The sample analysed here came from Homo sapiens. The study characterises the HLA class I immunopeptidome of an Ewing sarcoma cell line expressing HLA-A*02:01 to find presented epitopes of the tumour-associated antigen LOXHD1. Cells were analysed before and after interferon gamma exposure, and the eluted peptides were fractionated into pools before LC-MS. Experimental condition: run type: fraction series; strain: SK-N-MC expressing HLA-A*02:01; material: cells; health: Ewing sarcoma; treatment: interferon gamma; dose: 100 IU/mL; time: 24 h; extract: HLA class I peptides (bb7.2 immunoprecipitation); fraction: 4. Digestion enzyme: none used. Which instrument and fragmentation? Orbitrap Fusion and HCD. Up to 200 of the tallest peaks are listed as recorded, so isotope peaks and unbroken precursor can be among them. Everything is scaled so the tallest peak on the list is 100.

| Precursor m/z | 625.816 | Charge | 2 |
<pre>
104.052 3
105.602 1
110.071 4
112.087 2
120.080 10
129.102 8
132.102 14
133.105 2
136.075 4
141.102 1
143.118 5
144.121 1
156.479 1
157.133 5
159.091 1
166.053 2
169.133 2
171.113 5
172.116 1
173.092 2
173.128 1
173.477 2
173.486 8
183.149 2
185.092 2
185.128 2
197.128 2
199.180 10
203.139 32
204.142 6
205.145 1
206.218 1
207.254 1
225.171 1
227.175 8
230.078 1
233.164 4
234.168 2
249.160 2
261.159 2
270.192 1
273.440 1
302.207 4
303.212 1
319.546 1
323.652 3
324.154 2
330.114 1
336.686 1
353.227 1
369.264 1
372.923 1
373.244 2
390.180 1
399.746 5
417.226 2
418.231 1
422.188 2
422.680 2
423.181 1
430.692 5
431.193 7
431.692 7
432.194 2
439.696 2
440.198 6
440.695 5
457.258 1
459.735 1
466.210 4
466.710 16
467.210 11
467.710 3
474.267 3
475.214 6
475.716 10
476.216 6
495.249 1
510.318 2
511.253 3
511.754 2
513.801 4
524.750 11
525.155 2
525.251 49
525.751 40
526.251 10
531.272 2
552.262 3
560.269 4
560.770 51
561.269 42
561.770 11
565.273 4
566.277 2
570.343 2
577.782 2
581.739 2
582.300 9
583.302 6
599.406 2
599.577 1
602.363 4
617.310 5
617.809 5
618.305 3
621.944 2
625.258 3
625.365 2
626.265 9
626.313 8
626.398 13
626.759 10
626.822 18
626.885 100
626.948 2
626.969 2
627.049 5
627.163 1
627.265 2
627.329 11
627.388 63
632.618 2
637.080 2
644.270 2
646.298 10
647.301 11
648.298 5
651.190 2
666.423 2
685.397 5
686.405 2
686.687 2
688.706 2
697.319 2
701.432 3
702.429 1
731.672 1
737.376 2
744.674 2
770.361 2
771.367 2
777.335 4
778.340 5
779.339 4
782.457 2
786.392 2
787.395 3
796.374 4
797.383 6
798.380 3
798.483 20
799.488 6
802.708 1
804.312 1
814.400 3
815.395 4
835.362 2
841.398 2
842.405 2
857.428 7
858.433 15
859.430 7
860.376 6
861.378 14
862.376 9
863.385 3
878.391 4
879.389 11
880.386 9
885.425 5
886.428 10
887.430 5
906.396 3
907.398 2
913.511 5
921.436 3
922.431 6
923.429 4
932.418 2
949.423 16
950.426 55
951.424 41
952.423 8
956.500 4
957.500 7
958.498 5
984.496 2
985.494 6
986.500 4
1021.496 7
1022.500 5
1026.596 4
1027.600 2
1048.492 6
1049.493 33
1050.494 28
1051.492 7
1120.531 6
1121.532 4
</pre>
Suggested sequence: RLM[Oxidation]NDMTAVAL
Certainty: 0.99
Mods: oxidation on M3
Formula: C51H91N15O17S2
Bonds covered: 9 of 10
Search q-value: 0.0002
From protein: Heat shock protein 105 kDa (HSPH1, Q92598)
Taxon: Homo sapiens
Neutral mass: 1249.617 Da
Order taken from the database: R1-L2
Assignments: 104.052: imm. M, 112.087: imm. R-NH3, 132.102: y1, 133.105: y1 isotope, 185.128: y2-H2O, 203.139: y2, 204.142: y2 isotope, 205.145: y2 2nd isotope, 270.192: b2, 302.207: y3, 303.212: y3 isotope, 323.652: b5 2+, 324.154: b5 2+ isotope, 353.227: b3-CH4SO, 373.244: y4, 417.226: b3, 418.231: b3 isotope, 430.692: b7-H2O 2+, 439.696: b7 2+, 466.210: b8-H2O 2+, 475.214: b8 2+, 524.750: b9 2+, 531.272: b4, 560.269: b10 2+, 582.300: b5-CH4SO, 583.302: b5-CH4SO isotope, 618.305: a5, 646.298: b5, 777.335: b6, 860.376: b7-H2O, 878.391: b7, 885.425: b8-CH4SO, 949.423: b8, 984.496: b9-CH4SO, 1048.492: b9